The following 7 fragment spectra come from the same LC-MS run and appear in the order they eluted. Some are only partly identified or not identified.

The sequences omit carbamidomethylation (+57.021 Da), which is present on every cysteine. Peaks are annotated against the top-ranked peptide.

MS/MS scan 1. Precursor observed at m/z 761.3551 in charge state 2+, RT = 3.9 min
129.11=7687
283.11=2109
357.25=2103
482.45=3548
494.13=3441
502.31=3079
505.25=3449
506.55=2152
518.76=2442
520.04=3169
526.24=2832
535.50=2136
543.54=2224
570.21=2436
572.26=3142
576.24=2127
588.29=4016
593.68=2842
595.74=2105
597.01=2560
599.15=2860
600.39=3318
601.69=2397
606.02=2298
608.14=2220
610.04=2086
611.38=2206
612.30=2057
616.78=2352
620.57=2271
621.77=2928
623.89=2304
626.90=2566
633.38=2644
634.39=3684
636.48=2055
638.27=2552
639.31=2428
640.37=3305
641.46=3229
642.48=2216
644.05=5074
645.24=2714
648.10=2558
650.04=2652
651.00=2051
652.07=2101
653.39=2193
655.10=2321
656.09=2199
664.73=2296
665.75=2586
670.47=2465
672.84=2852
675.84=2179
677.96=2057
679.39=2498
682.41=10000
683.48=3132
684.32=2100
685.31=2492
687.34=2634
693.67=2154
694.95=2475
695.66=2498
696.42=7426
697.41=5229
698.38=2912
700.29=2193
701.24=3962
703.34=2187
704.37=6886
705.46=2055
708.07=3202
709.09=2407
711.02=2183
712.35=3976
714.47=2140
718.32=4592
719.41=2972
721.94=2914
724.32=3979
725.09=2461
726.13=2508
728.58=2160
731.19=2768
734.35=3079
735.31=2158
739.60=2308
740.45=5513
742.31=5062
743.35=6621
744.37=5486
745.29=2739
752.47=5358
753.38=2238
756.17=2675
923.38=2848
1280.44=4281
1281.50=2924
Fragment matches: {"y5": 505.25, "y9": 923.38, "y11++ +GA": 526.24, "y13 +DN": 1280.44, "b3 +LKD": 357.25, "b6 +NGA": 599.15, "b12++": 588.29, "y1-H2O": 129.11, "p-H2O++": 752.47, "y13 M+1": 1281.50}
Peptide candidates:
* LKDNGASTDDSAAEK: confident, 99%
PTMs: none; Formula: C60H100N18O28; Explained intensity: 13%

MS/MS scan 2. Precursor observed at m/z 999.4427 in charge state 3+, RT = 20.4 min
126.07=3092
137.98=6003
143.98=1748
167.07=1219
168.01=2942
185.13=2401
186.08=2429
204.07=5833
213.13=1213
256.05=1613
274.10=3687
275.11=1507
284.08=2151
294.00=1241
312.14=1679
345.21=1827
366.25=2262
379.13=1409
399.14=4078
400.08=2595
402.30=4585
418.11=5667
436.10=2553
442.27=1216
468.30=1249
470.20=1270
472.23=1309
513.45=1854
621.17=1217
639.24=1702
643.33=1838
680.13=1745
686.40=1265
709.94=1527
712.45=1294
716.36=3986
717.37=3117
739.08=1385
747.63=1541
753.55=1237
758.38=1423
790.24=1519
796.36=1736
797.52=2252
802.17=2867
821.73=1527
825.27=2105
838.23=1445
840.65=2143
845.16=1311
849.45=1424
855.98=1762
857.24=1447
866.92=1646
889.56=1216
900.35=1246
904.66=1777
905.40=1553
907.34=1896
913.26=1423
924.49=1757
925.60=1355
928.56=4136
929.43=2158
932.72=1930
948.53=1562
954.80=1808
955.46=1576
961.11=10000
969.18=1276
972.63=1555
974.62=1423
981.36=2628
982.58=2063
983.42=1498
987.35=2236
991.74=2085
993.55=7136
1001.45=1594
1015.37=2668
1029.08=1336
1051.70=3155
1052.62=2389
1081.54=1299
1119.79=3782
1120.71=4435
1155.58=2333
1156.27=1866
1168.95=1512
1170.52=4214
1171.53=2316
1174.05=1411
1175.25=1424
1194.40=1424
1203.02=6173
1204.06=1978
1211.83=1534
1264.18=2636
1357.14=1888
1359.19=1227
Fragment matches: {"y3 +PTK": 345.21, "y4 +G": 402.30, "y6 +IQ": 643.33, "y7 +D": 758.38, "y11": 1170.52, "y20++": 987.35, "y21++ +E": 1051.70, "y23++ +AH": 1155.58, "y28+++": 928.56, "y29+++ +P": 961.11, "b2 +DP": 213.13, "b3 +A": 284.08, "b4 +D": 399.14, "b5 +A": 470.20, "b7 +SE": 686.40, "b17++": 849.45, "a2": 185.13, "a3": 256.05, "b23++ or y22++": 1119.79, "p-H2O+++": 993.55, "y11 M+1": 1171.53}
Peptide candidates:
* DPADASEAHESSSRGEAGAPGEEDIQGPTK at M+1: probable, 85%
* none of these: unlikely, 15%
PTMs: none; Formula: C120H187N37O53; Explained intensity: 28%

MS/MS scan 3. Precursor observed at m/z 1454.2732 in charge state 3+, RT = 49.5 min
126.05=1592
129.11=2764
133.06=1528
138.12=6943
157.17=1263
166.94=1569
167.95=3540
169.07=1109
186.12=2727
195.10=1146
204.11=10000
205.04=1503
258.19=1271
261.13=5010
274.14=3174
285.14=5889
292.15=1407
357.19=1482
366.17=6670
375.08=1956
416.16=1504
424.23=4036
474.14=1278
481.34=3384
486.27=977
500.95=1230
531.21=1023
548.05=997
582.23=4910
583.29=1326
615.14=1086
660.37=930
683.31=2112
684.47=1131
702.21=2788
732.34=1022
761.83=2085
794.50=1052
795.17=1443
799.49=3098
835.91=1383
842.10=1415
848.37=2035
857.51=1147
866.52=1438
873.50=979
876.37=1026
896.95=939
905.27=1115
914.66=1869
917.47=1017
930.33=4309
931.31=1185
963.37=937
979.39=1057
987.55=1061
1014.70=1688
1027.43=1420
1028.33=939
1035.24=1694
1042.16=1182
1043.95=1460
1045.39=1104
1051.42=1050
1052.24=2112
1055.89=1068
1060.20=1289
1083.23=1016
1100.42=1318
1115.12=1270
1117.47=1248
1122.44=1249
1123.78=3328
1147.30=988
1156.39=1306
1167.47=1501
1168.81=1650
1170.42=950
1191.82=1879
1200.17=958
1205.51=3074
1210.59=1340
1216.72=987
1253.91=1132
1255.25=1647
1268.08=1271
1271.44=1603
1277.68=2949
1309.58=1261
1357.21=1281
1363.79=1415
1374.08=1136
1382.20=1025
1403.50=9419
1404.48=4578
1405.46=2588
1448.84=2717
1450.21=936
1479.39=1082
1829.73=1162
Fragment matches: {"y2 +GK": 204.11, "y3 +G": 261.13, "y4 +Y": 424.23, "y5 +G": 481.34, "y6 +T": 582.23, "y7 +T": 683.31, "y9 +CS": 930.33, "y11 +CD": 1205.51, "y13 +PT": 1403.50, "y13++": 702.21, "y15++ +GH": 799.49, "y20++": 1123.78, "b2 +GV": 157.17, "b3 +Q": 285.14, "b4 +M": 416.16, "b5 +D": 531.21, "b7++ +AE": 366.17, "b23++": 1268.08, "b25++ +LD": 1382.20, "b27++ +GH": 1479.39, "y2-H2O": 186.12, "a2 or y1-H2O": 129.11, "y10-H2O or b10-H2O": 1027.43, "y28+++ or y19++": 1043.95, "y10 or b10": 1045.39, "y6 M+1": 583.29, "y7 M+1": 684.47, "y9 M+1": 931.31, "y13 M+1": 1404.48}
Peptide candidates:
* GVQMDAEGPCGERPCENGGICFLLDGHPTCDCSTTGYGGK at M+1: probable, 85%
* none of these: unlikely, 15%
PTMs: only the fixed ones; Formula: C176H271N53O65S6; Explained intensity: 47%

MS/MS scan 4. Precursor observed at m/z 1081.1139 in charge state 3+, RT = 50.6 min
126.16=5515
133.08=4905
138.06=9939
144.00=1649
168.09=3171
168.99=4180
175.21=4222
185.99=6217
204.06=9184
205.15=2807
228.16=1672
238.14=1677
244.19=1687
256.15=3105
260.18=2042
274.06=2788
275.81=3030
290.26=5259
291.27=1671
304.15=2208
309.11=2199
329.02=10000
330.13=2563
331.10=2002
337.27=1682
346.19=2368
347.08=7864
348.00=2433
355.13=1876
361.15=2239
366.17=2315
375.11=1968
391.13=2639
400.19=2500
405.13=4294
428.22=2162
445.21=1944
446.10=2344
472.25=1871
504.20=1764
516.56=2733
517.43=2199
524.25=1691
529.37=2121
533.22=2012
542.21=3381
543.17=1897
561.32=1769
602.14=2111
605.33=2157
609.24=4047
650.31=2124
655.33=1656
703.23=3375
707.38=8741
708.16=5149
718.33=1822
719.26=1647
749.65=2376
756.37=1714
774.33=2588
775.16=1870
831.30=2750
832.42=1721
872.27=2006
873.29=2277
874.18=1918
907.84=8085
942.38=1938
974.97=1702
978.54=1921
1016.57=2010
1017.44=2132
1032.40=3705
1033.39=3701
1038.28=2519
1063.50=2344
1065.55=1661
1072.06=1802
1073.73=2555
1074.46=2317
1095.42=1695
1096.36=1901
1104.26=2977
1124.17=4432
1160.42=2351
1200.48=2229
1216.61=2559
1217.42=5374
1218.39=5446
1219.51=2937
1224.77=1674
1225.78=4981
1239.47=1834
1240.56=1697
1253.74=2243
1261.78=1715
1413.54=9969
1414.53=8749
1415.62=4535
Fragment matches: {"y1 +R": 175.21, "y2 +D": 290.26, "y3 +D": 405.13, "y4 +H": 542.21, "y5 +L": 655.33, "y7 +GC": 872.27, "y8 +C": 1032.40, "y9 +Q": 1160.42, "y10 +G": 1217.42, "y10++": 609.24, "y12 +PV": 1413.54, "y12++": 707.38, "y19++": 1073.73, "b3 +EGC": 347.08, "b4 +V": 446.10, "b10": 1095.42, "y4-H2O": 524.25, "b2-H2O": 168.99, "b6-H2O": 703.23, "b8-H2O": 831.30, "b8-H2O M+1": 832.42, "y12 M+1": 1414.53}
Peptide candidates:
* EGCVCDAGFVLSGDTCVPVGQCGCLHDDR at M+1: probable, 90%
PTMs: only the fixed ones; Formula: C129H202N40O48S5; Explained intensity: 29%

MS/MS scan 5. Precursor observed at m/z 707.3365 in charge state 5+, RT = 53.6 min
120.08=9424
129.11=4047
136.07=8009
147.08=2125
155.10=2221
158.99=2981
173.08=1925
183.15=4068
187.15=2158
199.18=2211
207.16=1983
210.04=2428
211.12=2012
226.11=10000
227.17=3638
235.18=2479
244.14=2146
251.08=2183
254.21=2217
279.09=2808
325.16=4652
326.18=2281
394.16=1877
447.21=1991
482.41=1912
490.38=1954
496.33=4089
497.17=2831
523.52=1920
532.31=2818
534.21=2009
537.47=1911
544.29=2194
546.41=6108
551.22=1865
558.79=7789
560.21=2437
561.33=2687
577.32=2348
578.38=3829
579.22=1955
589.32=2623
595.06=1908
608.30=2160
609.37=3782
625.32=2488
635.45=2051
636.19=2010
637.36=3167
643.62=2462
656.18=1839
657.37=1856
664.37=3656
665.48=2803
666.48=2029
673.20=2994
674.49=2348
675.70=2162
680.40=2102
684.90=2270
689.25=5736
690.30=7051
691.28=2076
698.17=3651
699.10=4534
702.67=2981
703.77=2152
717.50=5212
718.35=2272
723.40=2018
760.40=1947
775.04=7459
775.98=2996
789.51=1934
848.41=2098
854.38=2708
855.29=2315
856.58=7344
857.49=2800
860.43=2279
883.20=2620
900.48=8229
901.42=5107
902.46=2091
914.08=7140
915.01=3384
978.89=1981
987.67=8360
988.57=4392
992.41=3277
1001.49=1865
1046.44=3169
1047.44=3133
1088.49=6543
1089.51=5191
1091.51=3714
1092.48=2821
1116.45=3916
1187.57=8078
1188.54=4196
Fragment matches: {"y1 +K": 147.08, "y7": 848.41, "y10++ +GLH": 578.38, "y12++ +YD": 717.50, "y13++ +D": 775.04, "y14++ +Y": 856.58, "y15++ +D": 914.08, "y16++ +F": 987.67, "b2 +YA": 235.18, "b10": 1091.51, "b10++": 546.41, "y1-H2O": 129.11, "b5-H2O": 589.32, "b8-H2O": 860.43, "a2": 207.16, "b9 or b18++": 992.41, "Imm-F": 120.08, "Imm-Y": 136.07}
Peptide candidates:
* YASERN[Deamidated]GVNVISGPIFDYDYDGLHDTEDKIK at M+1: possible, 60%
* YASERNGVN[Deamidated]VISGPIFDYDYDGLHDTEDKIK at M+1: unlikely, 25%

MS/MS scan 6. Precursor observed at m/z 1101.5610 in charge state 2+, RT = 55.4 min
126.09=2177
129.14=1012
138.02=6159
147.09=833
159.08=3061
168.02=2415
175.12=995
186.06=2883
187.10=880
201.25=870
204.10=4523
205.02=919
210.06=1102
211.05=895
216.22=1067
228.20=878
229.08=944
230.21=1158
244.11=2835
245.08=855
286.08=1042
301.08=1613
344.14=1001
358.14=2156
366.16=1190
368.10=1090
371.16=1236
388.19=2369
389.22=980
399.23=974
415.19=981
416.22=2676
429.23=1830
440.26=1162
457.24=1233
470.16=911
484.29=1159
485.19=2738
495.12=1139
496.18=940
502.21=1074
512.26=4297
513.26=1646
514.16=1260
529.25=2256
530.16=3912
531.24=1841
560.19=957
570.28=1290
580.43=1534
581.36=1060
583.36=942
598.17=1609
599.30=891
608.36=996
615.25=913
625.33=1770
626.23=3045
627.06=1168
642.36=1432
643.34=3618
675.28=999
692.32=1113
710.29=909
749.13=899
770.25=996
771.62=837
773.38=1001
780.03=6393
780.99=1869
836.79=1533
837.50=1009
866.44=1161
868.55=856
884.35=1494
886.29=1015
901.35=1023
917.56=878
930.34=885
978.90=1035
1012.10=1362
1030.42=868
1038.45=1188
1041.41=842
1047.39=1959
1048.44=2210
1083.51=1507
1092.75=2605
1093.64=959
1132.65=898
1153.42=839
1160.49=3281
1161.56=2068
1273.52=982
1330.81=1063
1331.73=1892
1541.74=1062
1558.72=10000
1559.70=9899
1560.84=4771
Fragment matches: {"y1 +K": 147.09, "y3 +RI": 416.22, "y4 +N": 530.16, "y5 +L": 643.34, "b2 +VS": 187.10, "b3 +G": 244.11, "b5 +VW": 529.25, "b6 +Y": 692.32, "b14": 1558.72, "y1-H2O": 129.14, "y3-NH3": 399.23, "y4-H2O": 512.26, "y5-H2O": 625.33, "y4 M+1": 531.24, "b14 M+1": 1559.70}
Peptide candidates:
* VSGVWYSIFMASDDLNRIK at M+1: likely, 80%
* ANGDATLKFEPFVLHVQCR: unlikely, 5%
* none of these: unlikely, 15%

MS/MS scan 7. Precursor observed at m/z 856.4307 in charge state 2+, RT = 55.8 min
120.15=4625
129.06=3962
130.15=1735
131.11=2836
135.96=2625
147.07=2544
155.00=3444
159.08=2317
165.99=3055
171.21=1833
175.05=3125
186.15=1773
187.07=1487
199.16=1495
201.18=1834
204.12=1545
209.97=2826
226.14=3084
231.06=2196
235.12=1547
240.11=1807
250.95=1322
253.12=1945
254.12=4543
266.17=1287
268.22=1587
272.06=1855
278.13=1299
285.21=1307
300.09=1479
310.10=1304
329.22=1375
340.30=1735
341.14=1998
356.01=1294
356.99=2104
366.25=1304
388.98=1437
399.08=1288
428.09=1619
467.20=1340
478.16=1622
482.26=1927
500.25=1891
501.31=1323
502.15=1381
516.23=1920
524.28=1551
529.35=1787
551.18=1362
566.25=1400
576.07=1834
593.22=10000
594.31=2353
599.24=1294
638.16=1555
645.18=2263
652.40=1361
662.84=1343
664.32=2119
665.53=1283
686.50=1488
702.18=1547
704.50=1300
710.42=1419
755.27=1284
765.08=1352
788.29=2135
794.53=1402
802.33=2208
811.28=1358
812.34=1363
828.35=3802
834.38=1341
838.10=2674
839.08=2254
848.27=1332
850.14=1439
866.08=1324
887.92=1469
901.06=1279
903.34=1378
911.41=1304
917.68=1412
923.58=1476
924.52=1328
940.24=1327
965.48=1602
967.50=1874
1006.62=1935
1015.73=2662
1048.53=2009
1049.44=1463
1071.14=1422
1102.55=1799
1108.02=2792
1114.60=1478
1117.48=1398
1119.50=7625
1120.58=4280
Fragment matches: {"y1 +F": 165.99, "y2 +S": 253.12, "y6": 593.22, "y7 +A": 664.32, "b3 +KLS": 329.22, "b7": 788.29, "b9 +FL": 1048.53, "b10 +A": 1119.50, "b10-NH3": 1102.55, "Imm-F": 120.15, "y6 M+1": 594.31, "b9 M+1": 1049.44, "b10 M+1": 1120.58}
Peptide candidates:
* KLSENTDFLAPGVSSF: likely, 70%
* none of these: unlikely, 30%

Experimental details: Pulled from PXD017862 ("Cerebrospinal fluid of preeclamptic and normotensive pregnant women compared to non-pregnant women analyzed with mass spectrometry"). The sample was taken from Homo sapiens. CSF (1 mL) taken before anesthetic administration, centrifuged within one hour, stored at -80 °C; label-free LC-MS/MS on an Orbitrap Fusion Lumos. Recorded for this sample: material: cerebrospinal fluid. Proteolysis was carried out with trypsin. Peptides were fragmented with HCD and the spectra were recorded on Orbitrap Fusion Lumos. Fragment tolerance: 0.5 m/z.